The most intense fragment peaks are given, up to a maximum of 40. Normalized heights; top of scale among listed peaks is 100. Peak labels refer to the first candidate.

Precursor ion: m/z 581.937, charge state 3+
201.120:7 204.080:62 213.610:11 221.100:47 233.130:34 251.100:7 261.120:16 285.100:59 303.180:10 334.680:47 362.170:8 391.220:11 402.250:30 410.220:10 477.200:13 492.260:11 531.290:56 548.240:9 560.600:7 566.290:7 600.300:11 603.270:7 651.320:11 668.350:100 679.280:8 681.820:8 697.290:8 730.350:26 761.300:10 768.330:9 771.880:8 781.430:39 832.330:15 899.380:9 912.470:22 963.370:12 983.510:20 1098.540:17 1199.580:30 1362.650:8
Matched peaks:
ion	m/z
y2	303.180
y3	402.250
y4	531.290
y5	668.350
y5²⁺	334.680
y6	781.430
y6²⁺	391.220
y7	912.470
y8	983.510
y8²⁺	492.260
y9	1098.540
y10	1199.580
y10²⁺	600.300
y11	1362.650
y11²⁺	681.820
y12²⁺	730.350
b2	285.100
b6	761.300
b7	832.330
b8	963.370
y5-NH3	651.320
b7-CH4SO	768.330
internal PYT	362.170
internal PYTD	477.200
internal PYTDA	548.240
internal PYTDAM	679.280
Proposed sequence: HM(ox)PYTDAMIHEVQR 99%
Formula: C74H114N22O23S2; Bond coverage: 11 of 13; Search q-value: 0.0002; Neutral mass: 1742.789 Da; Residues whose order the peaks leave open: H1-M2, Q13-R14

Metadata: Species of origin: Rattus norvegicus. Protease: trypsin. MS/MS acquired on Q Exactive HF-X.